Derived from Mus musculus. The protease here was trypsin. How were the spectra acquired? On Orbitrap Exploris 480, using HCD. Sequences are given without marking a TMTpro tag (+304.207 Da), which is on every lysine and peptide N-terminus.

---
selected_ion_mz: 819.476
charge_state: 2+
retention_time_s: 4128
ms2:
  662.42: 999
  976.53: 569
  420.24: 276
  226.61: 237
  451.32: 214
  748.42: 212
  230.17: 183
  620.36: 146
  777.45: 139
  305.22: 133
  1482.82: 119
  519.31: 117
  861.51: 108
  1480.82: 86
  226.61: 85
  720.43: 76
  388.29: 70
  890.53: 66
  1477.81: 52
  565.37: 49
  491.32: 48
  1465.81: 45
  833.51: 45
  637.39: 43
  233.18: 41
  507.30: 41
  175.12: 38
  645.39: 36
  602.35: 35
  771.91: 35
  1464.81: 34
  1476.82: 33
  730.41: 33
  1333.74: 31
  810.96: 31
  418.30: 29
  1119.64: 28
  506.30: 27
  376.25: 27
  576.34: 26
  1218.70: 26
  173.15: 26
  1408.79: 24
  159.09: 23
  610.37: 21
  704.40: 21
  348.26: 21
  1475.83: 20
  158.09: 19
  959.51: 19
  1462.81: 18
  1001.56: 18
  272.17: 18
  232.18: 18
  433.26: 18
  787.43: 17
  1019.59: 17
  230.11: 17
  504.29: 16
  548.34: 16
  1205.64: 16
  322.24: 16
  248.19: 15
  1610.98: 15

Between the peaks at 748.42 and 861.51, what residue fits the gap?
That is a gap of 113.09, so it matches leucine or isoleucine (L/I) (residue mass 113.08).

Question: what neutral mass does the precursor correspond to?
Mass (neutral) 1636.937 Da, computed as (m/z − 1.00728) × 2.

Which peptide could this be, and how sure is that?
DVTQLDPNK
Chance of being right: 99%
Alternatives: -

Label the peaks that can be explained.
230.11: internal TQ, 305.22: tag ion, 420.24: b1, 451.32: y1, 491.32: a2, 519.31: b2, 548.34: y2-NH3, 565.37: y2, 602.35: b3-H2O, 620.36: b3, 645.39: y3-NH3, 662.42: y3, 720.43: a4, 730.41: b4-H2O, 748.42: b4, 777.45: y4, 810.96: prec-NH3++, 833.51: a5, 861.51: b5, 890.53: y5, 959.51: b6-NH3, 976.53: b6, 1001.56: y6-NH3, 1119.64: y7, 1218.70: y8

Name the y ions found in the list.
y1, y2, y3, y4, y5, y7 and y8.